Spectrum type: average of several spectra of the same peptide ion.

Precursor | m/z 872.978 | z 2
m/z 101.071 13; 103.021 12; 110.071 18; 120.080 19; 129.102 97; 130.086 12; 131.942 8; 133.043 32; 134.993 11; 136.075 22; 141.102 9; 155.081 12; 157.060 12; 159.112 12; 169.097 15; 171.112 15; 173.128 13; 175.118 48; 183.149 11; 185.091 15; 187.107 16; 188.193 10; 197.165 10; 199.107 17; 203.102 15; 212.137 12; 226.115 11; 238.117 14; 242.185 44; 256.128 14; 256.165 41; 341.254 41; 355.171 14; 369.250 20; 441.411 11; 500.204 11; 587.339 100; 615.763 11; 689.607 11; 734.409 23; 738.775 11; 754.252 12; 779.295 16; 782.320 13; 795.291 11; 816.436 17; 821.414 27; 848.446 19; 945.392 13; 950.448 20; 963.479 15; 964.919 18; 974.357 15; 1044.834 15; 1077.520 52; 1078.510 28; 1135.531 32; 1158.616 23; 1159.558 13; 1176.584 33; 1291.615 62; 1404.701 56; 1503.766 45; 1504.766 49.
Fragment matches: imm(F) at 120.08; y1-18 at 129.10; y1-17 at 130.09; b2 at 242.19; b3 at 341.25; y5 at 587.34; y6 at 734.41; y14^2 at 816.44; y7 at 848.45; y8 at 963.48; y9 at 1077.52; y9 M+1 at 1078.51; b10 at 1158.62; y10-17 at 1159.56; y10 at 1176.58; y11 at 1291.62; y12 at 1404.70; y13 at 1503.77; y13 M+1 at 1504.77
Possible sequences:
1. IKVLDVNDNFPTLEK, probability 0.99
PTMs: none
Backbone bonds with an ion: 10 of 14
Protein match: Desmoglein-4 (DSG4, Q86SJ6)
Location: 257-271

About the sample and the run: In terms of species, the sample is from Homo sapiens. Fragmentation: HCD.